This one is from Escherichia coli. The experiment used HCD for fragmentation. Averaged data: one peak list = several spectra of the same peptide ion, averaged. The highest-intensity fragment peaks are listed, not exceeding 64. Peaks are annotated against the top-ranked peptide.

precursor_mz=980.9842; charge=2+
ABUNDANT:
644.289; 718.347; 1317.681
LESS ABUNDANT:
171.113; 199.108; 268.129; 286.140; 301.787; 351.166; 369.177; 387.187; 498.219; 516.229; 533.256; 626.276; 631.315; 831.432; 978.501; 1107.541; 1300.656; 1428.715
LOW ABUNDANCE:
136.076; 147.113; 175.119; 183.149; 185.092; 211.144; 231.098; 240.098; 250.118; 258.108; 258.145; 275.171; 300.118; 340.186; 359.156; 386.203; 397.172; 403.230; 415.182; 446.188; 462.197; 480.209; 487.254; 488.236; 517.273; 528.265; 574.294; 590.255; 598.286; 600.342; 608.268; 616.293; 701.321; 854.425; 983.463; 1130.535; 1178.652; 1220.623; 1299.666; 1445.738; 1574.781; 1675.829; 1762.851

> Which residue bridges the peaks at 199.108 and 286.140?
The interval measures 87.032 and matches serine (S), residue mass 87.032.

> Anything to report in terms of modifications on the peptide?
No, none.

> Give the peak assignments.
y1 +K (147.113) | y2 +Q (275.171) | y3 +Q (403.230) | y4 +N (517.273) | y5 +G (574.294) | y6 +G (631.315) | y7 +S (718.347) | y8 +L (831.432) | y9 +F (978.501) | y10 +E (1107.541) | y11 +I (1220.623) | y12 +P (1317.681) | y13 +Q (1445.738) | y14 +E (1574.781) | y15 +T (1675.829) | y16 +S (1762.851) | b2 +TP (199.108) | b3 +S (286.140) | b4 +T (387.187) | b5 +E (516.229) | b6 +Q (644.289) | b8 +PI (854.425) | b9 +E (983.463) | b10 +F (1130.535) | y3-NH3 (386.203) | y7-NH3 (701.321) | y12-H2O (1299.666) | y12-NH3 (1300.656) | y13-NH3 (1428.715) | b3-H2O (268.129) | b4-H2O (369.177) | b5-H2O (498.219) | b6-H2O (626.276) | a2 (171.113) | a3 (258.145) | a5 (488.236) | a6 (616.293) | PI-CO internal (183.149) | PS internal (185.092) | PI internal (211.144) | TE internal (231.098) | EQ-H2O internal (240.098) | EQ internal (258.108) | PIE internal (340.186) | TEQ internal (359.156) | PSTE internal (415.182) | STEQ internal (446.188) | PIEF internal (487.254) | PIEFL internal (600.342)

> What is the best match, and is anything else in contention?
TPSTEQPIEFLSGGNQQK (confidence 0.99)